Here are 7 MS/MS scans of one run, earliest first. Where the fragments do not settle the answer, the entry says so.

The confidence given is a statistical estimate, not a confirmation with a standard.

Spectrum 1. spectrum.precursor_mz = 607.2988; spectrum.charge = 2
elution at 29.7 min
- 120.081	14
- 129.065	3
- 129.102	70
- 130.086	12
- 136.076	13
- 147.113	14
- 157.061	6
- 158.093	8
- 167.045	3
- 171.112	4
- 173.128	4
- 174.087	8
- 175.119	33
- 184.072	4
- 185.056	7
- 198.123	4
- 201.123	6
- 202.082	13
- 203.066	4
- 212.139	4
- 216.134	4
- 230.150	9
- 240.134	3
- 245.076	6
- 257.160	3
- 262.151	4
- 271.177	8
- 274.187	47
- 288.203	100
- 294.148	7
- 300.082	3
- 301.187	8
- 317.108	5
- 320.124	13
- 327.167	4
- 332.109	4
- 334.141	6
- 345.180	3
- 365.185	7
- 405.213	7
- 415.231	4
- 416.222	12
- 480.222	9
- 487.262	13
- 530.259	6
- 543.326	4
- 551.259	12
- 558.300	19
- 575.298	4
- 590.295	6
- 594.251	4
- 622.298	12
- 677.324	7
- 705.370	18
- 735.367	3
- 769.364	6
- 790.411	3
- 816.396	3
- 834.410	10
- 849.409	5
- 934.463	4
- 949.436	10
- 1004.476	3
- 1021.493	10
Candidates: {"KSGSLFN(+0.98)NAM(+15.99)K": "65%", "KSGSLFNN(+0.98)AM(+15.99)K": "15%"}
Localization is not certain.
Observed mass: 1212.583 Da
Marked peaks for the first candidate:
- Imm-F, 120.08
- y1-H2O, 129.10
- y1-NH3, 130.09
- y1, 147.11
- b2-H2O, 198.12
- b2, 216.13
- y2-CH4SO, 230.15
- y2, 294.15
- y3-CH4SO, 301.19
- y3, 365.19
- y4-CH4SO, 415.23
- y5-CH4SO, 530.26
- precursor-CH4SO(2+), 575.30
- y5, 594.25
- y6-CH4SO, 677.32
- b7, 735.37
- y7-CH4SO, 790.41
- b8, 849.41
- y9-CH4SO, 934.46
- y10-CH4SO, 1021.49

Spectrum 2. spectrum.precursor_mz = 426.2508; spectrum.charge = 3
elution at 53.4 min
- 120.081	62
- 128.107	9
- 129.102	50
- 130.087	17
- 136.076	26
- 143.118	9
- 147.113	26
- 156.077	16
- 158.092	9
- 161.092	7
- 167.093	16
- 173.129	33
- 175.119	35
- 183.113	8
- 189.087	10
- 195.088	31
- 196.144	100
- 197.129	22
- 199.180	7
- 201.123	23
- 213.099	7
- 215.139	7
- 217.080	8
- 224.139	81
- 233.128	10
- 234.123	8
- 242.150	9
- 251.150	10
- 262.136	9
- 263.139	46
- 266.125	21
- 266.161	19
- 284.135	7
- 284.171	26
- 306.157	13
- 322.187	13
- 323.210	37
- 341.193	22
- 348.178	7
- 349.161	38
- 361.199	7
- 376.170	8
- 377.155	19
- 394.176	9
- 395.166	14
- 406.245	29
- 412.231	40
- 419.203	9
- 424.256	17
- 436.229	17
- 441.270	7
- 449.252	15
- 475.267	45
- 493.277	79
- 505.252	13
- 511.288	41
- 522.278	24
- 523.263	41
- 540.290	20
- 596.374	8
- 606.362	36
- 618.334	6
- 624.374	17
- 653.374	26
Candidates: {"QIVT(-18.01)SLLQAGHK": "75%", "QIVTS(-18.01)LLQAGHK": "10%"}
Localization is not certain.
Observed mass: 1275.731 Da
Marked peaks for the first candidate:
- y1-H2O, 129.10
- y1-NH3, 130.09
- y1, 147.11
- b2-H2O, 224.14
- b2, 242.15
- y5-NH3(2+), 262.14
- AGH internal, 266.13
- y2-H2O, 266.16
- y2, 284.17
- b3-H2O, 323.21
- y3, 341.19
- b4-H2O, 406.25
- y4, 412.23
- b4, 424.26
- b5-H2O, 493.28
- b5, 511.29
- y5-NH3, 523.26
- y5, 540.29
- a6, 596.37
- b6-H2O, 606.36
- b6, 624.37
- y6, 653.37

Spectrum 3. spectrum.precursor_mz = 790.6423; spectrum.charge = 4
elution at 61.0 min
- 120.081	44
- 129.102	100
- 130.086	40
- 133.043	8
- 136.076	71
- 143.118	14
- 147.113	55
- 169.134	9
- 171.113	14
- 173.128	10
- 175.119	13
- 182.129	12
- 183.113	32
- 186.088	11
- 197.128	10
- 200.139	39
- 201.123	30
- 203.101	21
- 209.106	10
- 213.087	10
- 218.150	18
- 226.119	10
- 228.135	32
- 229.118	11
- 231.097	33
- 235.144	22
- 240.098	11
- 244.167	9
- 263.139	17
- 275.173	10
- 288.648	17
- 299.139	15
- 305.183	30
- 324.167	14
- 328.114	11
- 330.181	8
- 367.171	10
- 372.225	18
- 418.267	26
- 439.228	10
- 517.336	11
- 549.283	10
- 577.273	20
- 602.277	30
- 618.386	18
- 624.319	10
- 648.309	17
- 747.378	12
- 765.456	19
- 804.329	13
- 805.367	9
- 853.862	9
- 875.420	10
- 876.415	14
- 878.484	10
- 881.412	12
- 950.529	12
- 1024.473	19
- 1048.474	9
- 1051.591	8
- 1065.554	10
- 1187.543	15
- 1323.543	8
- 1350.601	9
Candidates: {"QVTQHAVEGDC(+57.02)DFHVLKQDGQFTVLSAK selected as M+2": "90%"}
Modifications: carbamidomethylation on C11
Calculated monoisotopic mass: 3156.5298 Da
Intensity explained: 57%
Observed mass: 3158.540 Da (M+2 peak)
Order not fixed by the main ion series: Q1-V2, T3-Q18, G20-Q21
Marked peaks:
- Imm-F, 120.08
- y1-H2O, 129.10
- y1-NH3, 130.09
- Imm-C(cam), 133.04
- AV-CO internal, 143.12
- y1, 147.11
- AV internal, 171.11
- GQ internal, 186.09
- a2, 200.14
- y2-NH3, 201.12
- y2, 218.15
- b2, 228.14
- VE internal, 229.12
- b5-H2O(2+), 288.65
- y3, 305.18
- b6-H2O(2+), 324.17
- TQH internal, 367.17
- y4, 418.27
- b4-H2O, 439.23
- y5, 517.34
- b5-NH3, 577.27
- y6, 618.39
- b6-NH3, 648.31
- b7-NH3, 747.38
- y7, 765.46
- b14-NH3(2+), 804.33
- b15-NH3(2+), 853.86
- b8-NH3, 876.42
- y9, 950.53
- b10-NH3, 1048.47
- y10, 1065.55

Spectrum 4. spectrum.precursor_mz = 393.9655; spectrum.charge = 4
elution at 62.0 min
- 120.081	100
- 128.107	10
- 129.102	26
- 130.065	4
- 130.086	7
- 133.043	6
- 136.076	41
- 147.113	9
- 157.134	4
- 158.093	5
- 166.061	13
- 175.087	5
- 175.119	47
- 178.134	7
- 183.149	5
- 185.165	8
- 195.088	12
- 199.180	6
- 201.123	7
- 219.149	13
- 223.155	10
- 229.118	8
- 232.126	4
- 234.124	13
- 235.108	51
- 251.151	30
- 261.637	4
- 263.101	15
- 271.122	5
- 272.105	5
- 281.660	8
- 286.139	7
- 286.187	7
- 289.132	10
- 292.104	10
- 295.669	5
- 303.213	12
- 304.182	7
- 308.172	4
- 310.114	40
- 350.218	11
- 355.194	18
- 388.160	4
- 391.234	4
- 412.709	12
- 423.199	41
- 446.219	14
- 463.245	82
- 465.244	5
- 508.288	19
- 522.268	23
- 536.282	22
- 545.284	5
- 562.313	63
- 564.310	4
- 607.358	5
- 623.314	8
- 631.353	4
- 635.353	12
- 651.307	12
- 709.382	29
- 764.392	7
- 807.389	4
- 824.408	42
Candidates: {"VLHGDLIDFVC(+57.02)KR selected as M+1": "99%"}
Modifications: carbamidomethylation on C11
Calculated monoisotopic mass: 1570.8290 Da
Intensity explained: 73%
Observed mass: 1571.833 Da (M+1 peak)
Order not fixed by the main ion series: V1-H3, G4-D5
Marked peaks:
- Imm-F, 120.08
- Imm-C(cam), 133.04
- y1-NH3, 158.09
- y1, 175.12
- a2, 185.17
- HG internal, 195.09
- DL-CO internal, 201.12
- LH-CO internal, 223.16
- DL internal, 229.12
- y3(2+), 232.13
- DF-CO internal, 235.11
- LH internal, 251.15
- b5(2+), 261.64
- DF internal, 263.10
- y4(2+), 281.66
- GDL internal, 286.14
- y2-NH3, 286.19
- C(+57.02)K internal, 289.13
- y2, 303.21
- LHG internal, 308.17
- HGD internal, 310.11
- b3, 350.22
- y5(2+), 355.19
- y6(2+), 412.71
- LHGD internal, 423.20
- y3-NH3, 446.22
- y3, 463.25
- b5, 522.27
- y4-NH3, 545.28
- y4, 562.31
- a6, 607.36
- b6, 635.35
- y5, 709.38
- y6-NH3, 807.39
- y6, 824.41

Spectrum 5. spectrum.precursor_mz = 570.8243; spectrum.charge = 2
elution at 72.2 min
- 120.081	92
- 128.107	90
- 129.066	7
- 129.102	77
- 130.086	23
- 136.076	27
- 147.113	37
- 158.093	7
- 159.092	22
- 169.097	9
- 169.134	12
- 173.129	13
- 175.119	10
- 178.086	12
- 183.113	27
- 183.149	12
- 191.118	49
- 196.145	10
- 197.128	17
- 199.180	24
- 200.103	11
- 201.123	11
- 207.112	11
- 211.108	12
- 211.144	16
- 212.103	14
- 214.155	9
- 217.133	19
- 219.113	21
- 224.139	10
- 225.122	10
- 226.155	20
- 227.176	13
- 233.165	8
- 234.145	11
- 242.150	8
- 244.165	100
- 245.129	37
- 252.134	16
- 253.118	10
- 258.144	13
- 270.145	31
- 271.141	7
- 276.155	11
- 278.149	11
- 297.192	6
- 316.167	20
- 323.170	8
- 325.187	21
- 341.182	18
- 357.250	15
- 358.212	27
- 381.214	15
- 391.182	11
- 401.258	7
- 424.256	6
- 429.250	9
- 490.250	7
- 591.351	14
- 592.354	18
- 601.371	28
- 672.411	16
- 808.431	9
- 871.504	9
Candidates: {"(+42.01)-LNAQAPFLPK": "85%"}
Modifications: acetylation on the N-terminus
Calculated monoisotopic mass: 1139.6339 Da
Error: +0.1 ppm
Intensity explained: 52%
Observed mass: 1139.634 Da
Order not fixed by the main ion series: L1-N2, P6-F7
Marked peaks:
- Imm-F, 120.08
- a1, 128.11
- y1-H2O, 129.10
- y1-NH3, 130.09
- y1, 147.11
- y2-H2O, 226.16
- a2, 242.15
- y2, 244.17
- b2-H2O, 252.13
- b2-NH3, 253.12
- b2, 270.15
- AQA internal, 271.14
- APF internal, 316.17
- b3-H2O, 323.17
- b3, 341.18
- y3, 357.25
- PFL internal, 358.21
- APFL internal, 429.25
- y5, 601.37
- y6, 672.41
- y8, 871.50

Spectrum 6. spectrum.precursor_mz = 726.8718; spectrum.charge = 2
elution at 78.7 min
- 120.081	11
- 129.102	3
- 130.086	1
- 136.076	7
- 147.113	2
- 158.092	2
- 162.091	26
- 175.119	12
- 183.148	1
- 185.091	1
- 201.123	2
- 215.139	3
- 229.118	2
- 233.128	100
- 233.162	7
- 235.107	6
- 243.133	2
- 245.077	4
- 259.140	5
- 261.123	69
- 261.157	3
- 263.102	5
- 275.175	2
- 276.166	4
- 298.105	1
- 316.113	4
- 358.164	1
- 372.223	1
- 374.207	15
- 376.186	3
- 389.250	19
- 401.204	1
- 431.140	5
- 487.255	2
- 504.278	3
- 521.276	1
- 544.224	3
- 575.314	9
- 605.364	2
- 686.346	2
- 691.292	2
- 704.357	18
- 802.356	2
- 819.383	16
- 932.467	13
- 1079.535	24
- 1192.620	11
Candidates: {"(+26.02)-AYIFIDEADITR": "85%"}
Modifications: an acetaldehyde adduct on the N-terminus
Calculated monoisotopic mass: 1451.7296 Da
Error: -0.4 ppm
Intensity explained: 85%
Observed mass: 1451.729 Da
Order not fixed by the main ion series: A1-Y2
Marked peaks:
- Imm-F, 120.08
- Imm-Y, 136.08
- y1-NH3, 158.09
- y1, 175.12
- ID-CO internal, 201.12
- IT internal, 215.14
- ID internal, 229.12
- a2, 233.13
- DE internal, 245.08
- y2-NH3, 259.14
- b2, 261.12
- IF internal, 261.16
- y2, 276.17
- DEA-H2O internal, 298.11
- DEA internal, 316.11
- y3-NH3, 372.22
- b3, 374.21
- FID internal, 376.19
- y3, 389.25
- ADIT internal, 401.20
- DEAD internal, 431.14
- y4-NH3, 487.26
- y4, 504.28
- b4, 521.28
- y5, 575.31
- y6-H2O, 686.35
- y6, 704.36
- y7-NH3, 802.36
- y7, 819.38
- y8, 932.47
- y9, 1079.54
- y10, 1192.62

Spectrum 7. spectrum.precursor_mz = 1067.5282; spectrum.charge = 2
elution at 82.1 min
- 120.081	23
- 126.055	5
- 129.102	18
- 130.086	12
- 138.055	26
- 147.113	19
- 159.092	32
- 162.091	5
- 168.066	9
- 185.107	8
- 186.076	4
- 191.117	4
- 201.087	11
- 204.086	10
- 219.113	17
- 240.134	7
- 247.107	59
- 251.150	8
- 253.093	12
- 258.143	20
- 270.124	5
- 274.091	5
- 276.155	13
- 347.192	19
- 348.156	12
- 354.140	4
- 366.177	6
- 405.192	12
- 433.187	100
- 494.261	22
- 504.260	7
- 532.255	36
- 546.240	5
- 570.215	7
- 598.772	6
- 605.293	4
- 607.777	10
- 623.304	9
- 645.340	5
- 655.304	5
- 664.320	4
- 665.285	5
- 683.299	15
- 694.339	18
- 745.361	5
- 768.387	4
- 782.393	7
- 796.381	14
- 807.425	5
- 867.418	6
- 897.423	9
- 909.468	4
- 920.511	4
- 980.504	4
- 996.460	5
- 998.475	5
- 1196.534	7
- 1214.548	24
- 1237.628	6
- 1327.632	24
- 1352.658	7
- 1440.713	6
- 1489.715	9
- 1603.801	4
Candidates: {"(+26.02)-YGWVLHDTSELIAEFAEK": "90%"}
Modifications: an acetaldehyde adduct on the N-terminus
Calculated monoisotopic mass: 2133.0419 Da
Error: -0.0 ppm
Intensity explained: 80%
Observed mass: 2133.042 Da
Order not fixed by the main ion series: Y1-G2, S9-E10
Marked peaks:
- Imm-F, 120.08
- y1-H2O, 129.10
- y1-NH3, 130.09
- y1, 147.11
- Imm-W, 159.09
- a1, 162.09
- AE internal, 201.09
- a2, 219.11
- b2, 247.11
- LH internal, 251.15
- HD internal, 253.09
- y2-H2O, 258.14
- y2, 276.16
- y3, 347.19
- AEF internal, 348.16
- HDT internal, 354.14
- LHD internal, 366.18
- a3, 405.19
- b3, 433.19
- y4, 494.26
- a4, 504.26
- b4, 532.26
- b10-H2O(2+), 598.77
- y5-H2O, 605.29
- b10(2+), 607.78
- y5, 623.30
- b5, 645.34
- b11(2+), 664.32
- y6, 694.34
- y13(2+), 745.36
- b6, 782.39
- y7, 807.43
- b7, 897.42
- y8, 920.51
- b8, 998.48
- b10-H2O, 1196.53
- b10, 1214.55
- y11, 1237.63
- b11, 1327.63
- y12, 1352.66
- b12, 1440.71
- y13, 1489.72

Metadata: Cleaved with trypsin. Instrument = Q Exactive.